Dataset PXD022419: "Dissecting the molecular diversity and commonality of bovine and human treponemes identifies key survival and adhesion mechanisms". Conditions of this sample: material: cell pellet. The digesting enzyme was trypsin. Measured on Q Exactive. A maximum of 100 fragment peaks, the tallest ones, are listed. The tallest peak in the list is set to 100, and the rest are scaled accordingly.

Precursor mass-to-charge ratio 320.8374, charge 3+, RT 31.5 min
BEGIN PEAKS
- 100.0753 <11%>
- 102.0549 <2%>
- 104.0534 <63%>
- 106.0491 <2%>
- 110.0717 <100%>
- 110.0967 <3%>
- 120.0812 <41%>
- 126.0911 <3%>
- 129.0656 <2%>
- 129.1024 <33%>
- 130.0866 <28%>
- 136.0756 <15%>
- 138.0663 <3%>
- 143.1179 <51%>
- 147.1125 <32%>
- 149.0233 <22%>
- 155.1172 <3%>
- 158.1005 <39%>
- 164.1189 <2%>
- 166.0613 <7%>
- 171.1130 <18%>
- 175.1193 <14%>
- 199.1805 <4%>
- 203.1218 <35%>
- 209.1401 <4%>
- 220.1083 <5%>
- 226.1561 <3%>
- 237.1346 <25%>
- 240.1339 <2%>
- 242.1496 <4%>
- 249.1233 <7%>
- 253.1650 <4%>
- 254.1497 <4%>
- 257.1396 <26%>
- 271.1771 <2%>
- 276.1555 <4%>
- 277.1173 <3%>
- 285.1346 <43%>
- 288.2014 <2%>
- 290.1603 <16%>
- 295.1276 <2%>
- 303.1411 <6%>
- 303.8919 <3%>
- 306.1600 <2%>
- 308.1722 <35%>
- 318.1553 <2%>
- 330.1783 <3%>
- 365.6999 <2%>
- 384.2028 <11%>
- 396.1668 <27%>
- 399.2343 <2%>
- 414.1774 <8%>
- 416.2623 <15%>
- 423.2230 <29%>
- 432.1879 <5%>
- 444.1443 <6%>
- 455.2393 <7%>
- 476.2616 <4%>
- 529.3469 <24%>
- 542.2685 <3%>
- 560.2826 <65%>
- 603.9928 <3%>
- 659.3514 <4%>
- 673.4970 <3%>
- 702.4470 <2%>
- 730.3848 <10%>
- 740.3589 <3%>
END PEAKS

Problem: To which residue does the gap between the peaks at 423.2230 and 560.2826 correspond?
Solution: The separation is 137.0596, consistent with histidine (H) at residue mass 137.0589.

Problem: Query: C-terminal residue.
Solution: Lysine, i.e. K.

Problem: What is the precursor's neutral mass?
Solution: 959.490 Da; that is (m/z − 1.00728) times 3.

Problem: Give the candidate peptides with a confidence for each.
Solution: MVAVHFEK
Posterior probability: 99%

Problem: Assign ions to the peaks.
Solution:
102.05 → imm(E)
104.05 → imm(M)
110.07 → imm(H)
120.08 → imm(F)
129.10 → y1-H2O
130.09 → y1-NH3
143.12 → int(VA-CO)
147.11 → y1
171.11 → int(VA)
203.12 → a2
209.14 → int(VH-CO)
237.13 → int(VH)
249.12 → int(FE-CO)
257.14 → int(HF-CO)
276.16 → y2
277.12 → int(FE)
285.13 → int(HF)
308.17 → int(AVH)
330.18 → y5²⁺
365.70 → y6²⁺
384.20 → int(VHF)
396.17 → int(HFE-H2O)
414.18 → int(HFE)
423.22 → y3
455.24 → int(AVHF)
542.27 → y4-H2O
560.28 → y4
659.35 → y5
730.38 → y6

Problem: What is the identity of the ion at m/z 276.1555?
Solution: Ion: y2. m/z: 276.1555. Corresponds to the last 2 residues (EK), charge 1+.

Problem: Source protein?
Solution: DUF2156 domain-containing protein (FUT82_09750, A0A0B7GVK1, Treponema phagedenis), residues 227 to 234.

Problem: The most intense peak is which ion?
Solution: That's imm(H) at m/z 110.0717, in other words the immonium ion of histidine.